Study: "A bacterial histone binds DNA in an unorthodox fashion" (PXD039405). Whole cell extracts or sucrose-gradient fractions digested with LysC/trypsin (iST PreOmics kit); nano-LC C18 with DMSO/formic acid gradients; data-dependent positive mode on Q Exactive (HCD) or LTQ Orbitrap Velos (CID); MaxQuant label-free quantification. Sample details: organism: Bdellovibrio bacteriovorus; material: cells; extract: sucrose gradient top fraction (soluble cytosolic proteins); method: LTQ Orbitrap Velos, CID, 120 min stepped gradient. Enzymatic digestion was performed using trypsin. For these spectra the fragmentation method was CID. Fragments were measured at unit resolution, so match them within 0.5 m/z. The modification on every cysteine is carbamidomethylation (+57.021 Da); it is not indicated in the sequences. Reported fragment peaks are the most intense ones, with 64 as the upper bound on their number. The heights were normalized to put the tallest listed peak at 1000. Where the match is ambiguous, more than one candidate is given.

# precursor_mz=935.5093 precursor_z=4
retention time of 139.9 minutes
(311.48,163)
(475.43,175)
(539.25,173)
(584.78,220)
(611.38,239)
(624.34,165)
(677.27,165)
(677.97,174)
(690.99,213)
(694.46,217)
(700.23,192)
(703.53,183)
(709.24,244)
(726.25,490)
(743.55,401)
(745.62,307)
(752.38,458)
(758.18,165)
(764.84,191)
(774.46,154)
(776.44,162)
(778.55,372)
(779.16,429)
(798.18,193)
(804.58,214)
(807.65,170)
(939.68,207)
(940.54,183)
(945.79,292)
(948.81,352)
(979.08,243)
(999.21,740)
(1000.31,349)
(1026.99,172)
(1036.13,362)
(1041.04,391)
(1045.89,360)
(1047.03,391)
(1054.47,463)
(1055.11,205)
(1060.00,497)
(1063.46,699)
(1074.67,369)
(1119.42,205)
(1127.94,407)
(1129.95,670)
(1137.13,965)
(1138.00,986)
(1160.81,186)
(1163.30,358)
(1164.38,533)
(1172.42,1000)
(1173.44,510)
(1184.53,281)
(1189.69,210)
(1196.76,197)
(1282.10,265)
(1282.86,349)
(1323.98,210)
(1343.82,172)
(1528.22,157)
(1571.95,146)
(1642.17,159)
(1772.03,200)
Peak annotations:
y7 745.62
y16²⁺ 778.55
y19²⁺ 948.81
y20²⁺ 999.21
y21²⁺ 1063.46
y21³⁺ 709.24
y22³⁺ 758.18
y23²⁺ 1172.42
y26²⁺ 1343.82
b18²⁺ 1036.13
b21²⁺ 1184.53
b30³⁺ 1074.67
y19-H2O²⁺ 939.68
b5-NH3 624.34
b18-H2O²⁺ 1026.99
Candidate peptides: {"RIEEIVTVIDDIAFQTNLLALNAAVEAARAGEQGK": "70%", "KIEEIINVIDDIAFQTNLLALNAAVEAARAGEQGK via the M+1 peak": "20%"}
The fragments do not clearly separate these candidates.
Measured neutral mass: 3738.008 Da